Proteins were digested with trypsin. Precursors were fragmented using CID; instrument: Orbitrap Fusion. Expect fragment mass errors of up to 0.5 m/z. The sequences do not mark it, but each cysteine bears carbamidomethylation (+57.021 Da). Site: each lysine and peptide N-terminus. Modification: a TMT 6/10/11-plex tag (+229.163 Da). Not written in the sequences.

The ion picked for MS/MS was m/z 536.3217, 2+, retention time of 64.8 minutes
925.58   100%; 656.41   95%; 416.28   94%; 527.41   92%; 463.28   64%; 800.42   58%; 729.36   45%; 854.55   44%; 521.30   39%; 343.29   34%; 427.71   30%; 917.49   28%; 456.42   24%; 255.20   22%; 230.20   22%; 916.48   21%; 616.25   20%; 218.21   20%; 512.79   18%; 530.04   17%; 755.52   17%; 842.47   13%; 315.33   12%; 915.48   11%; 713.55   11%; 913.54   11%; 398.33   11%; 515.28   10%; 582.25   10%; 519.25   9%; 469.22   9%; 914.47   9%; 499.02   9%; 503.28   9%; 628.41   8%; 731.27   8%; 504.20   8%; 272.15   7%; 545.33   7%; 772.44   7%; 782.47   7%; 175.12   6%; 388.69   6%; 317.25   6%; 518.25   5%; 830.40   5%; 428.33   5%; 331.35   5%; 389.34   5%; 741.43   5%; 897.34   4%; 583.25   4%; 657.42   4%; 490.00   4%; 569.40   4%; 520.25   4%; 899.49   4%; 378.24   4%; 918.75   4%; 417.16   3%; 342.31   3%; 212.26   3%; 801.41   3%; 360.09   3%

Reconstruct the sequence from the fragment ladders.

At charge 2+, a precursor m/z of 536.3217 gives a neutral mass of 1070.629 Da.

We read the y series from the C-terminus, starting from water plus a proton (19.018):
y1 175.12: +156.10 = R
y2 272.15: +97.03 = P
y4 416.28: +144.13 = a gap (could be G + S, in either order)
y5 545.33: +129.05 = E
y6 616.25: +70.92 = A
y7 729.36: +113.11 = L/I
What remains between the final y ion and the whole peptide (MH+)? 342.28 = L/I with the terminal +229.16

We read the b series from the N-terminus, starting from a proton (1.007):
b1 343.29: +342.28 = L/I with the terminal +229.16
b2 456.42: +113.13 = L/I
b4 656.41: +199.99 = a gap (could be A + E, or L/I + S, or T + V, in either order)
b5 713.55: +57.14 = G
b6 800.42: +86.87 = S
Spacing between the final b ion and MH+ minus water: 253.21 = a gap (could be P + R, in either order)

The match is LLAEGSPR (calculated mass 1070.629 Da). The masses do not tell L from I, so that choice is not read from the ladders.

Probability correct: 0.99
Marked peaks:
656.41 → b(4)
416.28 → y(4)
800.42 → b(6)
729.36 → y(7)
343.29 → b(1)
456.42 → b(2)
255.20 → y(2)-NH3
616.25 → y(6)
315.33 → a(1)
713.55 → b(5)
398.33 → y(4)-H2O
628.41 → a(4)
272.15 → y(2)
545.33 → y(5)
782.47 → b(6)-H2O
175.12 → y(1)
428.33 → a(2)
657.42 → b(4) iso1
417.16 → y(4) iso1
342.31 → y(3)-NH3
801.41 → b(6) iso1